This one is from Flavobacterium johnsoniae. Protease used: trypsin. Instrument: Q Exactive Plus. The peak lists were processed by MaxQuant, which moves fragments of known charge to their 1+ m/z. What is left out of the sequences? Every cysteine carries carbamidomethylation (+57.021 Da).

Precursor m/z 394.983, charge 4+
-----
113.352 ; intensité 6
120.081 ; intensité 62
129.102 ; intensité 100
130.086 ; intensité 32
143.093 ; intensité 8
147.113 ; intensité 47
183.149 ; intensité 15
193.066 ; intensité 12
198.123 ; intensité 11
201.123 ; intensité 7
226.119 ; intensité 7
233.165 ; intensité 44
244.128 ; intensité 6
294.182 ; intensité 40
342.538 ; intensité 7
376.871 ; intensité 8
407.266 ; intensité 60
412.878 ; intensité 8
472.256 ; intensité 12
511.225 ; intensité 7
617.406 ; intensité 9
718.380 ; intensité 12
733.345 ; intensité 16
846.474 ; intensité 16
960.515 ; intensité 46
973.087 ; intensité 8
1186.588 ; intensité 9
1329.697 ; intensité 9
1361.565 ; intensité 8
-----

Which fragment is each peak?
147.113 y1, 294.182 y2, 407.266 y3, 617.406 y5, 718.380 b6, 846.474 b7, 960.515 b8, 129.102 y1-H2O, 130.086 y1-NH3, 472.256 b8-NH3(2+), 244.128 int. KD, 120.081 imm. F

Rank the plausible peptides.
#1 VKDLFDKNPLLFK	0.99

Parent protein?
Ppx/GppA phosphatase family protein (SAMN05444388_10119, A0A1M5FMY7), residues 233 to 245.